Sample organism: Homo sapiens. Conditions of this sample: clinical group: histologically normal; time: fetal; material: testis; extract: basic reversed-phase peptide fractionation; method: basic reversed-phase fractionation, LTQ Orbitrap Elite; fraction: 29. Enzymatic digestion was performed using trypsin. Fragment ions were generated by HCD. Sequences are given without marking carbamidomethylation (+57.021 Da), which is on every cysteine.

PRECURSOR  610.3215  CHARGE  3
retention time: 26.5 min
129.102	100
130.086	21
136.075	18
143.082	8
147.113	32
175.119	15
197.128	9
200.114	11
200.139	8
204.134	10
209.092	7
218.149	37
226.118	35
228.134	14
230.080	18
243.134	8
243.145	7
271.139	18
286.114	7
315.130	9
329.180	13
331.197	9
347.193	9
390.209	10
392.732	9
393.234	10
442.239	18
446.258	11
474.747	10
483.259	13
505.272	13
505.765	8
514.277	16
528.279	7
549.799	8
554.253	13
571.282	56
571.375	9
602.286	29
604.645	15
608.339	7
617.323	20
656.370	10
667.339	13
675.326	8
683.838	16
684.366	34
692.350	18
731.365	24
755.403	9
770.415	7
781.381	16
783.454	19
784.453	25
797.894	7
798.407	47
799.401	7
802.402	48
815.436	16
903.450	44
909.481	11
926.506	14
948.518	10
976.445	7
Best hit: [+43.0058]-RIEELNKTANGNVEAK [0.99]
Calculated mass: 1827.9439 Da; Explained intensity: 69%; Bonds covered: 13 of 15; Observed mass: 1827.943 Da
Ion assignments:
ion	m/z
y1-H2O	129.10
y1-NH3	130.09
y1	147.11
b1	200.11
y2-H2O	200.14
y2	218.15
internal-LN	228.13
internal-IE	243.13
internal-NK	243.15
internal-GNV	271.14
internal-NGN	286.11
y3-H2O	329.18
y3	347.19
b3	442.24
y4	446.26
b8-H2O^2	505.27
b8-NH3^2	505.77
b8^2	514.28
b9^2	549.80
b4-NH3	554.25
b4	571.28
precursor-NH3^3	604.65
y6	617.32
a5	656.37
b5-NH3	667.34
b12-NH3^2	683.84
b5	684.37
b12^2	692.35
y7	731.37
a6	770.42
b6-NH3	781.38
b14-NH3^2	797.89
b6	798.41
y8	802.40
y9	903.45
b7-NH3	909.48
b7	926.51